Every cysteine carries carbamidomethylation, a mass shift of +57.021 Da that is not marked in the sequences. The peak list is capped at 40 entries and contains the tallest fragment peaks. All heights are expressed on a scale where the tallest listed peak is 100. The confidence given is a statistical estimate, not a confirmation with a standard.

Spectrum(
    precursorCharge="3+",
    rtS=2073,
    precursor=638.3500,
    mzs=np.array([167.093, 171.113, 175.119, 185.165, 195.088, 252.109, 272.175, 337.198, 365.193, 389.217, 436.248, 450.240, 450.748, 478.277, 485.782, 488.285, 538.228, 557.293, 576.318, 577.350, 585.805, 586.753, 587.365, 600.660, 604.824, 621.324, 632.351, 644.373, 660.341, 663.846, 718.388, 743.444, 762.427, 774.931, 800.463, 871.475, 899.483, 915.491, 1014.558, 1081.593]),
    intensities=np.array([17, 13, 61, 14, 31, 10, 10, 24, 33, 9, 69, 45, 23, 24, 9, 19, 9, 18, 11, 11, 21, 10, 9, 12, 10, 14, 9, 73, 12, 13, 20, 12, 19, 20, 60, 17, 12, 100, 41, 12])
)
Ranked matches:
  LGGHLVQGHVDGVGVVVDR (confidence 0.99)
Formula: C83H137N27O25
Calculated mass: 1912.0279 Da
Precursor error: +0.1 ppm
Intensity explained: 80%
Protein: Riboflavin synthase (ribC, Q0RF93)
Position in protein: 123-141
Matched peaks:
- y1+ +R, 175.119
- y3+ +VD, 389.217
- y4+ +V, 488.285
- y6+ +GV, 644.373
- y7+ +V, 743.444
- y8+ +G, 800.463
- y9+ +D, 915.491
- y10+ +V, 1014.558
- y11++ +H, 576.318
- y12++ +G, 604.824
- y14++ +VQ, 718.388
- y15++ +L, 774.931
- y18+++ +GGH, 600.660
- b2+ +LG, 171.113
- b4+ +GH, 365.193
- b5+ +L, 478.277
- b6+ +V, 577.350
- b8+ +QG, 762.427
- b9+ +H, 899.483
- b9++, 450.240
- b11++ +VD, 557.293
- b12++ +G, 585.805
- b14++ +VG, 663.846
- y13-NH3++, 660.341
- a4+, 337.198
- prec-H2O+++, 632.351
- internal GH-CO, 167.093
- internal GH, 195.088
- internal GGH, 252.109

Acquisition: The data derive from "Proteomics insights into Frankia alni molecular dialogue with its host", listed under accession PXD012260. Derived from Frankia alni ACN14a. Recorded for this sample: strain: ACN14a. Protein digestion was performed with trypsin. Acquired on Q Exactive.